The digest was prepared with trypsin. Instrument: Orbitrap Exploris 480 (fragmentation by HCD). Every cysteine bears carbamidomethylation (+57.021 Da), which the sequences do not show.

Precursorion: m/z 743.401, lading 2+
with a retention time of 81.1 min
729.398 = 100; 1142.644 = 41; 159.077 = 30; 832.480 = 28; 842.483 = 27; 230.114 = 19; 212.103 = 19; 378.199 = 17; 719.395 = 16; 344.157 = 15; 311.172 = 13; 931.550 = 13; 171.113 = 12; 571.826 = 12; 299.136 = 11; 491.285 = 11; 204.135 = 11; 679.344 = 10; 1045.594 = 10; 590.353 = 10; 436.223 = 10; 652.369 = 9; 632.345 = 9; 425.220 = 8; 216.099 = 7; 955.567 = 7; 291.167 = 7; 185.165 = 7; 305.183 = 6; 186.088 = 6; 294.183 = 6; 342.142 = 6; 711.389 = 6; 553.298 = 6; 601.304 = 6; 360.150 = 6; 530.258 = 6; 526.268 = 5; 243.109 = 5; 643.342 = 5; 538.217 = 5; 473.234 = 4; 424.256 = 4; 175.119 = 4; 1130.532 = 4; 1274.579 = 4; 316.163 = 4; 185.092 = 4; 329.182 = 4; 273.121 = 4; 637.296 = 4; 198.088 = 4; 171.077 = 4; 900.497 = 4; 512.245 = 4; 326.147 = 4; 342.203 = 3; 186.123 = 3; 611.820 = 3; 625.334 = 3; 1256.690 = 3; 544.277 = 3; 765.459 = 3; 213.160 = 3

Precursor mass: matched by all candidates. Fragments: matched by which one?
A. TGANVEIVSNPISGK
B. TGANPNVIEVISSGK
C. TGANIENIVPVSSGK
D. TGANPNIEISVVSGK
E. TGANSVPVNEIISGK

The answer is TGANPNVIEVISSGK, option B. b and y ions matched: 8 for A, 15 for B, 10 for C, 10 for D and 9 for E.

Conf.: high
Explained peaks: b2 (159.08) | internal VI-CO (185.17) | internal AN (186.09) | y2-H2O (186.12) | y2 (204.14) | b3-H2O (212.10) | internal VI (213.16) | b3 (230.11) | internal GAN (243.11) | y3 (291.17) | internal PNV (311.17) | a4 (316.16) | b4-H2O (326.15) | internal VIE (342.20) | b4 (344.16) | y4 (378.20) | internal PNVI (424.26) | y5 (491.29) | internal PNVIE (553.30) | y11++ (571.83) | y6 (590.35) | b7-NH3 (637.30) | internal PNVIEV (652.37) | y7 (719.40) | y8 (832.48) | y9 (931.55) | y10 (1045.59) | y11 (1142.64) | y12 (1256.69)
Probably mixed in: VASGSQILPPVMTGK, charge 2, m/z 742.91; its peaks: b2 (171.11) | y3 (305.18) | y4 (436.22) | b6 (530.26) | y6 (632.35) | b7 (643.34) | y7 (729.40) | y8 (842.48) | y9 (955.57)